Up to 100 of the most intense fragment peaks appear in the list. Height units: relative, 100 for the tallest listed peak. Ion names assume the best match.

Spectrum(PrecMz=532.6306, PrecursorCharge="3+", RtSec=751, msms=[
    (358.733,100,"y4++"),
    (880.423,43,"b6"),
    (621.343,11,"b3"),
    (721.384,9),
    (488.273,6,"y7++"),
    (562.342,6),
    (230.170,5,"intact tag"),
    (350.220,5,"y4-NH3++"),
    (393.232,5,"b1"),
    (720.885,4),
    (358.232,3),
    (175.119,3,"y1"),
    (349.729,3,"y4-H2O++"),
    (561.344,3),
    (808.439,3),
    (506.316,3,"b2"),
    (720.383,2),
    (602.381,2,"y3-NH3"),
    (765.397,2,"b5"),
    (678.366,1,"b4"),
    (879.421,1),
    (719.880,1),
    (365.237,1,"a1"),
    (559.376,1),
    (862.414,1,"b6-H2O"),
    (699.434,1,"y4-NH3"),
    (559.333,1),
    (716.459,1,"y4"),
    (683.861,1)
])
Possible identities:
1. [TMT6plex]-YLDGSDPSK[TMT6plex]R, probability 99%
Formula: C64[13C]8H116N16[15N]2O22
Share of listed intensity explained: 84%
Cleavages seen: 7 of 9
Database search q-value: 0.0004
Protein match: NAD-specific glutamate dehydrogenase (CTHT_0027020, G0S6V6)
Taxon: Chaetomium thermophilum
Neutral mass: 1594.870 Da

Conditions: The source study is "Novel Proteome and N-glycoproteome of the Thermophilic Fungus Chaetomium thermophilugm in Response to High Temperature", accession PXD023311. Sampled organism(s): Thermochaetoides thermophila. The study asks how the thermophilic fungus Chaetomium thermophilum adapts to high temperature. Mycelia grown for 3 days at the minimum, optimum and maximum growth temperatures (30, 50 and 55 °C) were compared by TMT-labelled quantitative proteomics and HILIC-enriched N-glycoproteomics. Digestion of the proteins employed trypsin. Which instrument and fragmentation? Q Exactive Plus and HCD.